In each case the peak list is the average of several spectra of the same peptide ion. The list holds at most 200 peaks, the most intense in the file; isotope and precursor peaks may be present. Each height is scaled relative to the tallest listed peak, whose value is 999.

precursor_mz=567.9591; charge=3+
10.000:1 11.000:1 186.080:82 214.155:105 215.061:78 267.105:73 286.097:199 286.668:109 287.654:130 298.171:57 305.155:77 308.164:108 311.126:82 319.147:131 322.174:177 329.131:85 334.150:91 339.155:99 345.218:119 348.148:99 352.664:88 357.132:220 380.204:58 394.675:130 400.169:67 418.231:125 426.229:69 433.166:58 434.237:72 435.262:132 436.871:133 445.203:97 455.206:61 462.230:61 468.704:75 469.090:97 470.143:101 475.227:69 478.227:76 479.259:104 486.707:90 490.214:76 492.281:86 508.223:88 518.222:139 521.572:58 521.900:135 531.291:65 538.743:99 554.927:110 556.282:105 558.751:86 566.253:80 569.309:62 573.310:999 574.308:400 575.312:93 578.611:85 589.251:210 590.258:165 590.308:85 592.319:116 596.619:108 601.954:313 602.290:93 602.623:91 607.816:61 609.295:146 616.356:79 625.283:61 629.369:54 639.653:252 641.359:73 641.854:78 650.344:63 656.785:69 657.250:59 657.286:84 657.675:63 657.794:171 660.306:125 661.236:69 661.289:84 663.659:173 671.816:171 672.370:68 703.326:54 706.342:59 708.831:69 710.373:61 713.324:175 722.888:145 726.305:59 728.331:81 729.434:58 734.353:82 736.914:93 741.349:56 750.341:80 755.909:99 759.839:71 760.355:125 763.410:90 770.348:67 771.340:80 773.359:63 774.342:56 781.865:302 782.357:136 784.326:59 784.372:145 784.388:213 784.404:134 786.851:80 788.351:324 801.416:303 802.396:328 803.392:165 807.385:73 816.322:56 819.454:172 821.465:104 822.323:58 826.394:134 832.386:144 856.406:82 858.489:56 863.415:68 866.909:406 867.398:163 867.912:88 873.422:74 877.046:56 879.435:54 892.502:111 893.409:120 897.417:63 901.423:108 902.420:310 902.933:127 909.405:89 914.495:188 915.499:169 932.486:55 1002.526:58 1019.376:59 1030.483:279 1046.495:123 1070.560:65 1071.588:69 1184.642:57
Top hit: PYEQAAQIEVPMVAR - high
Theoretical neutral mass: 1700.8556 Da
Intensity explained: 25%
Matched peaks: y3 = 345.218 | b4 = 518.222 | y5-NH3 = 556.282 | y5 = 573.310 | y5 isotope = 574.308 | y5 2nd isotope = 575.312 | b5 = 589.251 | b5 isotope = 590.258 | b6 = 660.306 | y6 = 672.370 | a7 = 760.355 | b7-H2O = 770.348 | b7-NH3 = 771.340 | y7-NH3 = 784.404 | b7 = 788.351 | y7 = 801.416 | a8 = 873.422 | b8 = 901.423 | y8 = 914.495 | y8 isotope = 915.499 | b9 = 1030.483 | y11 = 1184.642

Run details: The specimen is from Zea mays. Frag. method: CID.